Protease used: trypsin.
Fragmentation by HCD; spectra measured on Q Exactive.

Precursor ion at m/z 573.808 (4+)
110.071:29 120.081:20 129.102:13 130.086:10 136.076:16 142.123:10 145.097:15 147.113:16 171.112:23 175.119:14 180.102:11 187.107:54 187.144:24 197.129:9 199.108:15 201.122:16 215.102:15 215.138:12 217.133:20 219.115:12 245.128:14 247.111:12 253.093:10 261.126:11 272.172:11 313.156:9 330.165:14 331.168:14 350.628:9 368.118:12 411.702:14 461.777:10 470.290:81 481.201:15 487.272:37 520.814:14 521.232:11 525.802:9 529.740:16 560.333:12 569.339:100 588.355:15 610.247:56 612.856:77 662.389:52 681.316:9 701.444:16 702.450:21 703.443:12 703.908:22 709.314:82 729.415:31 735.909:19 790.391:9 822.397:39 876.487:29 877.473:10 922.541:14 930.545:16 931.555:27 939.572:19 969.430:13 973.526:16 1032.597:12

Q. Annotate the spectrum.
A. 175.119 y1, 272.172 y2, 939.572 y8, 470.290 y8(2+), 520.814 y9(2+), 569.339 y10(2+), 612.856 y11(2+), 662.389 y12(2+), 735.909 y13(2+), 253.093 b2, 368.118 b3, 481.201 b4, 610.247 b5, 709.314 b6, 822.397 b7, 411.702 b7(2+), 969.430 b8, 922.541 y8-17, 461.777 y8-17(2+), 560.333 y10-18(2+), 703.908 y13-64(2+), 681.316 a6, 171.112 int(PT-28), 187.107 int(VS), 187.144 int(TI-28), 197.129 int(TI-18), 199.108 int(PT), 201.122 int(TV), 215.138 int(TI), 219.115 int(M(ox)V-28), 247.111 int(M(ox)V), 261.126 int(LM(ox)), 110.071 immonium H

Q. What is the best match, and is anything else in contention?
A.
1. HDDIEVLM(ox)VSPTPTVTIRPR (99%)

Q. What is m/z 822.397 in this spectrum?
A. m/z: 822.397 | Ion: b7 | Description: the first 7 residues (HDDIEVL), charge 1+

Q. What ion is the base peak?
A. m/z 569.339 corresponds to y10(2+), i.e. the last 10 residues (PTPTVTIRPR), charge 2+.

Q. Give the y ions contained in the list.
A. y1, y2, y8, y9, y10, y11, y12 and y13.

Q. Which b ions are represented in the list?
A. b2, b3, b4, b5, b6, b7 and b8.